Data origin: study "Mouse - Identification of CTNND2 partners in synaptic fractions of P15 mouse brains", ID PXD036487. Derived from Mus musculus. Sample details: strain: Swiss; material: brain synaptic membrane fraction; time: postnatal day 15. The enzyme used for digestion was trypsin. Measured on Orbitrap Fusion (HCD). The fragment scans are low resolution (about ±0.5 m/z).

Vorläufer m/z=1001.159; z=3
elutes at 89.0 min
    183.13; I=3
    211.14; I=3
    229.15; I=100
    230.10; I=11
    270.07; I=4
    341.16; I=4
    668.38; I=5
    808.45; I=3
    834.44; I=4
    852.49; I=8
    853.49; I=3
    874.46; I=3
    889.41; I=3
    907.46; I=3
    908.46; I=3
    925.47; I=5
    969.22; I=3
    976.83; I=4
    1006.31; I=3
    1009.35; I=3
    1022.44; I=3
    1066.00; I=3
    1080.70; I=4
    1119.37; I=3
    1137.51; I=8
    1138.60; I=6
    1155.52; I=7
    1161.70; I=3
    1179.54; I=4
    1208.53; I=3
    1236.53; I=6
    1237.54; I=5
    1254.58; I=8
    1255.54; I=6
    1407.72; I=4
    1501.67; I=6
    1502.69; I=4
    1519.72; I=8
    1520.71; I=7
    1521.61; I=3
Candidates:
1. TFTVTEM[Oxidation]VTEVPGDAPTEPEKPEASIPL (prob. 0.90)
Modifications: oxidation on M7
Monoisotopic mass: 3000.4526 Da
Intensity explained: 58%
Backbone bonds with an ion: 6 of 27
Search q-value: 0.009
Taxon: Streptococcus sp.
Measured neutral mass: 3000.455 Da
Termini: one end was not made by the enzyme
Annotated peaks:
* 229.15 = y2
* 1080.70 = y10
* 1407.72 = y13
* 874.46 = y17^2
* 925.47 = b8
* 1155.52 = b10
* 1254.58 = b11
* 211.14 = y2-H2O
* 907.46 = b8-H2O
* 1137.51 = b10-H2O
* 1236.53 = b11-H2O
* 1237.54 = b11-H2O iso1
* 1255.54 = b11 iso1